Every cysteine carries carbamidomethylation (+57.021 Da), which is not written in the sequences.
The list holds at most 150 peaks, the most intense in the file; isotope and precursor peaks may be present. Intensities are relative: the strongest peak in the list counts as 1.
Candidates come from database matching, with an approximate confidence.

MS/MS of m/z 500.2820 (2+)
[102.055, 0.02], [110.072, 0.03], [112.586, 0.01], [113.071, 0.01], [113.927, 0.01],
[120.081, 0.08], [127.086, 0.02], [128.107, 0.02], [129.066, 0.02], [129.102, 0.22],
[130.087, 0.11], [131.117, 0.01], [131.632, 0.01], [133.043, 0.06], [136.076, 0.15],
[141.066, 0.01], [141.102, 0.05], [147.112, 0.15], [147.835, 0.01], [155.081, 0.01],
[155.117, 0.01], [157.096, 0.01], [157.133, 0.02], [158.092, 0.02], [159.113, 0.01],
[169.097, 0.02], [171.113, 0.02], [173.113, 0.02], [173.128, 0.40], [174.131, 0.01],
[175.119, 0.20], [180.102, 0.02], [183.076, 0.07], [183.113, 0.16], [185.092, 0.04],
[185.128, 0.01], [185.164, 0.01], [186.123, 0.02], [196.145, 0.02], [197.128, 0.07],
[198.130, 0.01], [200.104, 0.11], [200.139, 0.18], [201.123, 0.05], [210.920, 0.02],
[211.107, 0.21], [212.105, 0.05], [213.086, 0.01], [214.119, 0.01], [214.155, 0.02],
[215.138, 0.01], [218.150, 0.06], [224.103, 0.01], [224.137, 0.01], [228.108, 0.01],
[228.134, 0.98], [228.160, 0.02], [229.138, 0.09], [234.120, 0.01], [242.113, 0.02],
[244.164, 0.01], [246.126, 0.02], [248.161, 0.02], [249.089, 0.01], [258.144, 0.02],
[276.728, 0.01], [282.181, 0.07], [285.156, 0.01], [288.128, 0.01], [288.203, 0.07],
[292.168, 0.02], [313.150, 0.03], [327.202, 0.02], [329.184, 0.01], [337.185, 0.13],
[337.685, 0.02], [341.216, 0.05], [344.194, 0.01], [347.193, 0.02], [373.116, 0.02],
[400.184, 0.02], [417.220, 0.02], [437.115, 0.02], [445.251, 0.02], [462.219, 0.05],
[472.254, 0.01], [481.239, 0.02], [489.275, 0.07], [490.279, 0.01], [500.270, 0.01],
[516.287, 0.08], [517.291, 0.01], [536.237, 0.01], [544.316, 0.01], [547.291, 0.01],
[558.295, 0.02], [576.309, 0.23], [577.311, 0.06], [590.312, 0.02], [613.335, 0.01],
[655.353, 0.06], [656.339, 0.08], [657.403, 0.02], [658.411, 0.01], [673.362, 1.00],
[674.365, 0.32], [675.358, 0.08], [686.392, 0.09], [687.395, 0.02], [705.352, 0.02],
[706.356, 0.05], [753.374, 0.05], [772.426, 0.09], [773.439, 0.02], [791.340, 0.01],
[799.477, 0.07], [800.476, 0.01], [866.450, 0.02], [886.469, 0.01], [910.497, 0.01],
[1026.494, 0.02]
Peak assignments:
* 129.066 = internal-GA
* 157.096 = internal-PS-CO
* 158.092 = y1-NH3
* 175.119 = y1
* 185.092 = internal-PS
* 186.123 = internal-NV-CO
* 197.128 = internal-VP
* 198.130 = internal-VP iso1
* 200.139 = a2
* 211.107 = b2-NH3
* 214.119 = internal-NV
* 224.103 = internal-PSG-H2O
* 228.134 = b2
* 229.138 = b2 iso1
* 242.113 = internal-PSG
* 258.144 = internal-ASV
* 313.150 = internal-PSGA
* 327.202 = b3
* 337.185 = y7²⁺
* 337.685 = y7²⁺ iso1
* 344.194 = y3-NH3
* 400.184 = internal-PSGAS
* 472.254 = y5-NH3
* 489.275 = y5
* 490.279 = y5 iso1
* 558.295 = y6-H2O
* 576.309 = y6
* 577.311 = y6 iso1
* 655.353 = y7-H2O
* 656.339 = y7-NH3
* 673.362 = y7
* 674.365 = y7 iso1
* 772.426 = y8
* 886.469 = y9
Top hit: LNVPSGASVR, probability 0.99
Chemical formula: C42H74N14O14 | Calculated monoisotopic mass: 998.5509 Da | From protein: urease (PHATRDRAFT_29702, B7G7W5) | Species: Phaeodactylum tricornutum

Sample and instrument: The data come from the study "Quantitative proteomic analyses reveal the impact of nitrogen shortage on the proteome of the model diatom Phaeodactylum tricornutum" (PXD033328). Sample species: Phaeodactylum tricornutum. The study provides a reference proteome of the model diatom Phaeodactylum tricornutum under nitrogen shortage. Cells were grown for 7 days in triplicate flasks in nitrogen-rich (10N10P) or nitrate-free (00N10P) artificial seawater medium, and proteomes were compared by label-free quantitative proteomics. Recorded for this sample: strain: Pt1 CCMP2561; material: cells; time: 7 days. Enzyme used for proteolysis: trypsin. Run on Q Exactive HF, fragmented with HCD.